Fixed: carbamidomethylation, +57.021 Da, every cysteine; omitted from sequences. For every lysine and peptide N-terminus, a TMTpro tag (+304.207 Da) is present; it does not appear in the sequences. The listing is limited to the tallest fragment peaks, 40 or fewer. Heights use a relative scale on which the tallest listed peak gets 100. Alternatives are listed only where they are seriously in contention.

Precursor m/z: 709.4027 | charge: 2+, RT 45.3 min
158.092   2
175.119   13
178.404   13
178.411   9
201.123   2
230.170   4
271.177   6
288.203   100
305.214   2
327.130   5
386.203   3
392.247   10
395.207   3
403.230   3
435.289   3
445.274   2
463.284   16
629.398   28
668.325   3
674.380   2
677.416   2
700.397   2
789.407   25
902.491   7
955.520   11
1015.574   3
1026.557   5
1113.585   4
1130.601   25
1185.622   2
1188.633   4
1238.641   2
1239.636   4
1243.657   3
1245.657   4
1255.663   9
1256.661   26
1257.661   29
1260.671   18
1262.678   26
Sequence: SAPNDILDLR - high, 99%
Elemental formula: C55[13C]7H105N15[15N]2O20
Monoisotopic mass: 1416.7897 Da
Matched intensity: 63%
Cleavages seen: 8 of 9
Precursor neutral mass: 1416.791 Da
Residues the ladder does not order: P3-N4
Interpreted peaks:
175.119,y1
288.203,y2
403.230,y3
629.398,y5
955.520,y8
1026.557,y9
392.247,b1
463.284,b2
674.380,b4
789.407,b5
902.491,b6
1015.574,b7
1130.601,b8
158.092,y1-NH3
271.177,y2-NH3
386.203,y3-NH3
445.274,b2-H2O
435.289,a2
700.397,prec-H2O++
327.130,internal PND
668.325,internal PNDILD
305.214,cleaved tag

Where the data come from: Organism: Homo sapiens. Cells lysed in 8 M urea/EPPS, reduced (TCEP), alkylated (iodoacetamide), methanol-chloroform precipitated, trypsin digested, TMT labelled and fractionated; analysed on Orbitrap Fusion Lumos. Proteolysis was carried out with trypsin. MS/MS on Orbitrap Fusion Lumos, fragmentation by HCD.